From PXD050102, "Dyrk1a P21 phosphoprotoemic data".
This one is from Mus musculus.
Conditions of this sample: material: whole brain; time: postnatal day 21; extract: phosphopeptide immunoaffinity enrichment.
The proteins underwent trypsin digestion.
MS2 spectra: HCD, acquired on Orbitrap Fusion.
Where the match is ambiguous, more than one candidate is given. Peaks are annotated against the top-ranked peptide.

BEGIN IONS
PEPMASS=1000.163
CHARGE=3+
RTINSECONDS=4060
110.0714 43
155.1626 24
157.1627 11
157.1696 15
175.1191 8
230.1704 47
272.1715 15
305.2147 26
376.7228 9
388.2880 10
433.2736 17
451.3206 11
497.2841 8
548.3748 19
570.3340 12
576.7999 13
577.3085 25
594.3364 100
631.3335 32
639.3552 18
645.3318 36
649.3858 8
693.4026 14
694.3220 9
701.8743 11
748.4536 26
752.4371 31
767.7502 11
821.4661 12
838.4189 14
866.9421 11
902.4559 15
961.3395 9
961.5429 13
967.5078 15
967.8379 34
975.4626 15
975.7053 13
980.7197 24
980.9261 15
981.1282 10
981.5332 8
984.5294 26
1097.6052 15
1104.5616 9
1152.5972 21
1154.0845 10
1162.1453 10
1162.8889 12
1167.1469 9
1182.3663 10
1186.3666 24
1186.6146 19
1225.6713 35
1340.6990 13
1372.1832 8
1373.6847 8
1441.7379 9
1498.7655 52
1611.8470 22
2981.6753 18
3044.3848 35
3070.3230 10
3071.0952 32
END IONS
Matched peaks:
y1	175.1191
y2	272.1715
y4	497.2841
y5	594.3364
y6	693.4026
y7	821.4661
y8	984.5294
y9	1097.6052
y11	1225.6713
y12	1340.6990
y13	1441.7379
y14	1498.7655
y15	1611.8470
b1	433.2736
b2	570.3340
b9++	694.3220
y5-NH3	577.3085
b3-H3PO4	639.3552
b4-H3PO4	752.4371
b4-H3PO4++	376.7228
b8-H3PO4	1152.5972
b8-H3PO4++	576.7999
b9-H3PO4++	645.3318
b10-H3PO4++	701.8743
b13-H3PO4++	838.4189
b14-H3PO4++	866.9421
b15-H3PO4++	902.4559
b18-H3PO4++	1104.5616
b19-H3PO4++	1154.0845
prec-H3PO4+++	967.5078
Imm-H	110.0714
tag ion	305.2147
prec-H3PO4+++ 13C	967.8379
What it could be: {"[TMTpro]-QHS[Phospho]LPSSEHLGTDGALYQVPPQPR": "98%"}
Molecular formula: C122[13C]7H202N35[15N]2O43P; Calculated mass: 2997.4670 Da; Matched intensity: 58%; Backbone bonds with an ion: 15 of 23; Measured neutral mass: 2997.467 Da; Residues the ladder does not order: S3-H9, G14-A15, P21-Q22